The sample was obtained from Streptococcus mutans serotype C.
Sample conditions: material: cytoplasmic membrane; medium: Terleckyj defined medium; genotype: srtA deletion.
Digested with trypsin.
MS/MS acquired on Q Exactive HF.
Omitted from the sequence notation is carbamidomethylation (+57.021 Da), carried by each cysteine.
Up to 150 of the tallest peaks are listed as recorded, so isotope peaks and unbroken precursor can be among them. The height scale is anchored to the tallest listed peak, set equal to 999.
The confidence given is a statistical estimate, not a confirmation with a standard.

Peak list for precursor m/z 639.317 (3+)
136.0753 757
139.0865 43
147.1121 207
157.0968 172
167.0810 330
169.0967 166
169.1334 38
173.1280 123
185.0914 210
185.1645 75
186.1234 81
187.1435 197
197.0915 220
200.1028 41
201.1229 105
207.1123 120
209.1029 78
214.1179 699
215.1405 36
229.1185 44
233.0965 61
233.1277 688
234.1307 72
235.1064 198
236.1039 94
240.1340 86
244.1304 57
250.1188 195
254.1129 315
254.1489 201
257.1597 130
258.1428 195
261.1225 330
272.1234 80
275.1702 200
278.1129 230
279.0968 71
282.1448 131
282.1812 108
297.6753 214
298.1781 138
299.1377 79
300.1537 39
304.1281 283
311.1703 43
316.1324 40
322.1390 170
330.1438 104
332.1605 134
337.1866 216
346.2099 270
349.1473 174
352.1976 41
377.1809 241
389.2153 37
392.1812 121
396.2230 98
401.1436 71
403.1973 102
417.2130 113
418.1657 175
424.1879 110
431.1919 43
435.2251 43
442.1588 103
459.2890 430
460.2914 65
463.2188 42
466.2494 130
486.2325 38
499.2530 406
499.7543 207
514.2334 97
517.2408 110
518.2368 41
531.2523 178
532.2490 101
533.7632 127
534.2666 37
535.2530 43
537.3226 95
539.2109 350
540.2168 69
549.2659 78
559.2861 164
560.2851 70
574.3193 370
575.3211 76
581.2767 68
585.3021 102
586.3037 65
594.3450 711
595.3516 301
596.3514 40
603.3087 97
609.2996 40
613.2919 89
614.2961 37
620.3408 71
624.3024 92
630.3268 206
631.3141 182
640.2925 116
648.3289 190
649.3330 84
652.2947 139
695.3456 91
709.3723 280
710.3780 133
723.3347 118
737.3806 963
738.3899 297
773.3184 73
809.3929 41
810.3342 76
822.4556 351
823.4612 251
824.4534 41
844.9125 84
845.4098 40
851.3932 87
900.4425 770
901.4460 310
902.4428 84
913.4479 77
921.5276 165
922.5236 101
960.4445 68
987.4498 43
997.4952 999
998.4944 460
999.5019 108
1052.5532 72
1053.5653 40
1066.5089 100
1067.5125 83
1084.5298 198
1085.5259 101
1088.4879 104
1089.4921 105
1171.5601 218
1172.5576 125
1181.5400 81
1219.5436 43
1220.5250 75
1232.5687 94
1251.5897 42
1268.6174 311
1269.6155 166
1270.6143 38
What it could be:
* VNYASLPSSPYYDLAQK (confidence 0.99)
Modifications: none | Chemical formula: C88H130N20O28 | Calculated mass: 1914.9363 Da | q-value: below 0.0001 | Protein match: O-acetylhomoserine aminocarboxypropyltransferase/cysteine synthase (IGS65_002430, A0AAX1K3H3) | Species: Streptococcus mutans | Order not shown by the fragments: V1-N2, A4-S5
Identified fragments:
997.4952 y8
737.3806 y6
900.4425 y7
136.0753 imm. Y
214.1179 b2
233.1277 int. PY-CO
998.4944 y8 13C
459.2890 y4
499.2530 y8^2
574.3193 y5
539.2109 int. PYYD
167.0810 int. PS-H2O
261.1225 int. PY
254.1129 int. PSS-H2O
1268.6174 y11
901.4460 y7 13C
738.3899 y6 13C
304.1281 int. YAS-H2O
346.2099 y3
377.1809 b3
278.1129 int. NY
197.0915 b2-NH3
1171.5601 y10
185.0914 int. PS
499.7543 y8^2 13C
147.1121 y1
630.3268 b6-H2O
275.1702 y2
1084.5298 y9
235.1064 int. YA
250.1188 int. NY-CO
258.1428 y2-NH3
648.3289 b6
631.3141 b6-NH3
349.1473 int. NYA
157.0968 int. PS-CO
322.1390 int. YAS
1269.6155 y11 13C
652.2947 int. PYYDL
257.1597 y2-H2O
533.7632 y9-H2O^2
1172.5576 y10 13C
173.1280 int. SL-CO
392.1812 int. YDL
207.1123 int. YA-CO
723.3347 int. PYYDLA
517.2408 b5-H2O
424.1879 int. PYY
999.5019 y8 13C2
201.1229 int. SL
442.1588 int. YYD
1085.5259 y9 13C
1066.5089 y9-H2O
902.4428 y7 13C2
649.3330 b6 13C
1067.5125 y9-H2O 13C
186.1234 a2
272.1234 int. PSS
575.3211 y5 13C
234.1307 int. PY-CO 13C
620.3408 a6
279.0968 int. YD
540.2168 int. PYYD 13C
460.2914 y4 13C
229.1185 int. DL
535.2530 b5
435.2251 int. YASL
431.1919 b4-NH3
463.2188 int. YDLA
1251.5897 y11-NH3
200.1028 int. AQ
300.1537 int. DLA
1270.6143 y11 13C2
534.2666 y9-H2O^2 13C